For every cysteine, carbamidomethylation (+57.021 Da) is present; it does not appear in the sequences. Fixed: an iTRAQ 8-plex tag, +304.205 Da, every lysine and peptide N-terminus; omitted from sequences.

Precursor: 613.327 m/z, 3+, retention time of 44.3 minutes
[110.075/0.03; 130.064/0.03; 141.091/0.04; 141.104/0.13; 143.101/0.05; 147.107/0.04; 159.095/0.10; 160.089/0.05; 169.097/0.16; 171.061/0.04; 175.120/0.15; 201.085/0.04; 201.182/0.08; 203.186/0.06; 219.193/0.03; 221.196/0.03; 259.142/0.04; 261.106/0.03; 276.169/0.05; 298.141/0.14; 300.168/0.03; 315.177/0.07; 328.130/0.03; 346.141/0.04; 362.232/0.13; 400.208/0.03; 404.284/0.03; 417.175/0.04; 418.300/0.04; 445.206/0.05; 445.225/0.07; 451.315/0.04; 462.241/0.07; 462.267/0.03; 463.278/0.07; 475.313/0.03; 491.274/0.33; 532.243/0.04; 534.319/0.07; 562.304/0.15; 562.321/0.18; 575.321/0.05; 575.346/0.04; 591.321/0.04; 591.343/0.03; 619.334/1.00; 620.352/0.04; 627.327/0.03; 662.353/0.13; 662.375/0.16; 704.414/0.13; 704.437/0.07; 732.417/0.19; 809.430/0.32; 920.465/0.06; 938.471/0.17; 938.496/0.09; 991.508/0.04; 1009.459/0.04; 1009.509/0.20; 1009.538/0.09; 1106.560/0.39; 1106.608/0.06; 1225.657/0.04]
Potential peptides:
#1 GEAGIPAEFSIWTR [0.99]
Taxon: Mus musculus
Precursor neutral mass: 1836.959 Da
Residues the ladder does not order: none
Peak labels:
619.334,b(4)
1106.560,y(9)
491.274,b(2)
809.430,y(6)
1009.509,y(8)
732.417,b(5)
562.321,b(3)
938.471,y(7)
169.097,int(PA)
175.120,y(1)
298.141,int(PAE)
141.104,int(PA-CO)
362.232,b(1)
662.353,y(5)
159.095,Imm-W
462.241,y(3)
445.225,y(3)-NH3
534.319,a(3)
463.278,a(2)
920.465,y(7)-H2O
276.169,y(2)
575.321,y(4)
445.206,int(PAEF)
259.142,y(2)-NH3
201.085,int(EA)
991.508,y(8)-H2O
300.168,int(IW)
591.343,a(4)

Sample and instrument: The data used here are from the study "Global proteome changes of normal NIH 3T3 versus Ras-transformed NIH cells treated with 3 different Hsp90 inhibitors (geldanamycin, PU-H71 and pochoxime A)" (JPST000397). The sample material stems from Mus musculus. Recorded for this sample: material: cultured fibroblast cells; time: 24 h treatment; medium: DMEM with 10% fetal bovine serum; mixed in run: normal NIH-3T3 and Ras-transformed NIH-3T3 cells treated with vehicle (DMSO), geldanamycin, PU-H71 or pochoxime A. Digestion enzyme: trypsin. The instrument used was TripleTOF 5600.